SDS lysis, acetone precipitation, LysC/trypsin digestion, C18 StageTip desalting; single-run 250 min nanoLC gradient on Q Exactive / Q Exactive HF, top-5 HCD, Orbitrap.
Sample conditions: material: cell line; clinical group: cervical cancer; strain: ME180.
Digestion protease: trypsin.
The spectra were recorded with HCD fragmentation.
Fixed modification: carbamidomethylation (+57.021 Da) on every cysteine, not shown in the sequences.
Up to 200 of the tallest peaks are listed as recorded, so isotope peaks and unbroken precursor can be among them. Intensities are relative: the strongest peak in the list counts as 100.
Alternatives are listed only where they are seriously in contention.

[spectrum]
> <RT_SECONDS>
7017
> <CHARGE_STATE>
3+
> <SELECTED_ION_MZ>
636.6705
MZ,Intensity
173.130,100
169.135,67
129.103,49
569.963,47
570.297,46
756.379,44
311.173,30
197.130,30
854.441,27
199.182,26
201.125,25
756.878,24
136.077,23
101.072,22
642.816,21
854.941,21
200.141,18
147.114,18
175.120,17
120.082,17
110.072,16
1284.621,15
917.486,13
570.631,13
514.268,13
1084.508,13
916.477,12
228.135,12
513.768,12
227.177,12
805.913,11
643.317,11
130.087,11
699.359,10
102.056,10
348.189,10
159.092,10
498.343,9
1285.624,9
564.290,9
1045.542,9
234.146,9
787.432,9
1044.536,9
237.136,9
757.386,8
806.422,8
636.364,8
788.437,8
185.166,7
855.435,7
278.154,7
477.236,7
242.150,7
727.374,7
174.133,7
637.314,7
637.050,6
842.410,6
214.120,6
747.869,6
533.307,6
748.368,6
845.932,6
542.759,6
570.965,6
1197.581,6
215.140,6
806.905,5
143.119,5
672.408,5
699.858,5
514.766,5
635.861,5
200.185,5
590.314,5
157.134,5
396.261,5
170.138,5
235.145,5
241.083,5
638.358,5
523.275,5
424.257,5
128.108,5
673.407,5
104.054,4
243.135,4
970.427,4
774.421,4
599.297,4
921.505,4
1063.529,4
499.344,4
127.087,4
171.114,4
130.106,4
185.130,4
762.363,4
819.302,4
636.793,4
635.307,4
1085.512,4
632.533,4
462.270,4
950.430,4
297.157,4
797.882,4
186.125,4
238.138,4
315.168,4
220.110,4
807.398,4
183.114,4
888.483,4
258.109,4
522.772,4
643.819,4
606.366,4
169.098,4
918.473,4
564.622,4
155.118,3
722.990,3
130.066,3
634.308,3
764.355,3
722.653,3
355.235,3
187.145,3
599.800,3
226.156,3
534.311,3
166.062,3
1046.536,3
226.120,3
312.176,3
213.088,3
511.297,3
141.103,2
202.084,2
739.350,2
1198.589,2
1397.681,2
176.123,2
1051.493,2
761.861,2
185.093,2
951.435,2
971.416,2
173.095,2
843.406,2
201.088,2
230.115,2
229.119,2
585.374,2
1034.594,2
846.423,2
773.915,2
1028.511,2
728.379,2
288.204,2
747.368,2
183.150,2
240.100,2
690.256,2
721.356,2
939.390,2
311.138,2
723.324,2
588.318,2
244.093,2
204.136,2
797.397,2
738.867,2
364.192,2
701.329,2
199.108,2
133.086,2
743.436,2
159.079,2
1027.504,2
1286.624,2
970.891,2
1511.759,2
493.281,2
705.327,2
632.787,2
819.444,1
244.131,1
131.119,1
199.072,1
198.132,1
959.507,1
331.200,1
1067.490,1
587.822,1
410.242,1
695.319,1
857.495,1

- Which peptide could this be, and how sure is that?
  TVPVNLSLNQDHLENSK [firm]

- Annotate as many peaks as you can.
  [(101.072, "immonium Q"), (102.056, "immonium E"), (110.072, "immonium H"), (129.103, "y1-H2O+"), (130.087, "y1-NH3+"), (130.106, "y1-H2O+ iso1"), (147.114, "y1+"), (173.130, "a2+"), (174.133, "a2+ iso1"), (183.114, "b2-H2O+"), (201.125, "b2+"), (230.115, "y4-H2O++"), (234.146, "y2+"), (297.157, "int NLS-H2O"), (311.173, "int PVN"), (312.176, "int PVN iso1"), (315.168, "int NLS"), (348.189, "y3+"), (364.192, "y6++"), (410.242, "int VPVN"), (424.257, "int PVNL"), (477.236, "y4+"), (493.281, "b5-H2O+"), (511.297, "b5+"), (542.759, "y9++"), (569.963, "y15+++"), (570.297, "y15+++ iso1"), (570.631, "y15+++ iso2"), (570.965, "y15+++ iso3"), (590.314, "y5+"), (599.297, "y10++"), (599.800, "y10++ iso1"), (606.366, "b6-H2O+"), (634.308, "y11-NH3++"), (642.816, "y11++"), (643.317, "y11++ iso1"), (643.819, "y11++ iso2"), (699.359, "y12++"), (699.858, "y12++ iso1"), (727.374, "y6+"), (728.379, "y6+ iso1"), (747.368, "y13-H2O++"), (747.869, "y13-NH3++"), (748.368, "y13-NH3++ iso1"), (756.379, "y13++"), (756.878, "y13++ iso1"), (757.386, "y13++ iso2"), (797.397, "y14-NH3++"), (805.913, "y14++"), (842.410, "y7+"), (843.406, "y7+ iso1"), (845.932, "y15-NH3++"), (854.441, "y15++"), (854.941, "y15++ iso1"), (855.435, "y15++ iso2"), (921.505, "b9-NH3+"), (1067.490, "y9-NH3+"), (1084.508, "y9+"), (1085.512, "y9+ iso1"), (1197.581, "y10+"), (1198.589, "y10+ iso1"), (1284.621, "y11+"), (1285.624, "y11+ iso1"), (1286.624, "y11+ iso2"), (1511.759, "y13+")]